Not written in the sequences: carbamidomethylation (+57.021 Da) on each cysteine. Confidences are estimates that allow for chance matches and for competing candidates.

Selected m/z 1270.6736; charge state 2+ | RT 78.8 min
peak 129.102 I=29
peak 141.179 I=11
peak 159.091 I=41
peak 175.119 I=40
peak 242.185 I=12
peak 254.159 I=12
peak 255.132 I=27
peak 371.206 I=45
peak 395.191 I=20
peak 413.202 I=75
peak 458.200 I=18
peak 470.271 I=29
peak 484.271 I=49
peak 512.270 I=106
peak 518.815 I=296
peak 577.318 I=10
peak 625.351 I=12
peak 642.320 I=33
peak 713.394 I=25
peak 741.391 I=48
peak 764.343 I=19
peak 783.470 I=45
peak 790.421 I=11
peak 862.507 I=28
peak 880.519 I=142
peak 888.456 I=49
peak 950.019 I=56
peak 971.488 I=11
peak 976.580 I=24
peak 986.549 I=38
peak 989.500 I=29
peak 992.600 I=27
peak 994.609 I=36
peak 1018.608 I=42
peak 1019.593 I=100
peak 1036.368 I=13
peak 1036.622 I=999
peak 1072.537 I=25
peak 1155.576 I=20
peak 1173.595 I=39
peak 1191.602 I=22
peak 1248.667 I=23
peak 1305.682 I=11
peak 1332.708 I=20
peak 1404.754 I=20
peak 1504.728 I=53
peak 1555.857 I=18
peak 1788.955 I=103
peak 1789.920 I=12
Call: LAWVGDVFTTTPTDPRPLTSPLR, 90%
Modifications: none
Calculated monoisotopic mass: 2539.3435 Da
Precursor error: -4.3 ppm
Backbone bonds with an ion: 10 of 22
Protein match: Protein PRRC2A (Prrc2a, Q7TSC1)
Species: Mus musculus
Observed mass: 2539.333 Da
Assignments: imm. W 159.091 | y1 175.119 | internal PR 254.159 | b3 371.206 | internal WVGD 458.200 | b4 470.271 | b6 642.320 | a7 713.394 | b7 741.391 | y7 783.470 | b8 888.456 | y17++ 950.019 | b9-H2O 971.488 | b9 989.500 | y9-H2O 1018.608 | y9-NH3 1019.593 | y9 1036.622 | b10-H2O 1072.537 | b11-H2O 1173.595 | b11 1191.602 | y12-NH3 1332.708 | b14 1504.728

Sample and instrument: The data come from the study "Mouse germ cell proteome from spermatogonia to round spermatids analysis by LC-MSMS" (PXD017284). Sample organism: Mus musculus. The protein sample was treated with trypsin for digestion. Fragmentation: HCD; instrument: Q Exactive HF.